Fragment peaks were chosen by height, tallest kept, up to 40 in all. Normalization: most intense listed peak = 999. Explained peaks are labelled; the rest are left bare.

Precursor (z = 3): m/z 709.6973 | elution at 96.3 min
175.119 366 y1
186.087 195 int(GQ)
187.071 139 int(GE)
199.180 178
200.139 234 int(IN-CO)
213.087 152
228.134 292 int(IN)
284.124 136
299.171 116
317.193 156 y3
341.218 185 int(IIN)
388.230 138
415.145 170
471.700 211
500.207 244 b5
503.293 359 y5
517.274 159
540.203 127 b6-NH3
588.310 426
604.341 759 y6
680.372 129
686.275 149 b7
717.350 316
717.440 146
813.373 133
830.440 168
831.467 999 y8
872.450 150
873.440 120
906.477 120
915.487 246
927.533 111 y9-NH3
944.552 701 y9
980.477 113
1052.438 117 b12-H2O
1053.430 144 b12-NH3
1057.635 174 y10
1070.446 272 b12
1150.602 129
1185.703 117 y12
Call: QAGENGEGQAGAIINLTSVAAR - high, 99%
Elemental formula: C87H147N29O33
Monoisotopic mass: 2126.0716 Da
Precursor mass error: -0.7 ppm
Cleavages seen: 10 of 21
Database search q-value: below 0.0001
Source protein: 7-alpha-hydroxysteroid dehydrogenase, putative (SPO3654, Q5LMA9)
Position in protein: 132-153
Protein's organism: Ruegeria pomeroyi
Neutral mass: 2126.070 Da
Probably mixed in: LGVEPDAMPDSDALEAEVNR (3+), giving y3 388.23, y4 517.27, y5 588.31, y6 717.35, y7 830.44

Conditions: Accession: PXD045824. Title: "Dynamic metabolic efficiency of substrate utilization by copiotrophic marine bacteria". Organisms in this study: Alteromonas macleodii and Ruegeria pomeroyi DSS-3. Experimental condition: strain: DSS-3; material: cells; medium: glucose + acetate. Protein digestion was performed with trypsin. Analysis was carried out on Orbitrap Fusion.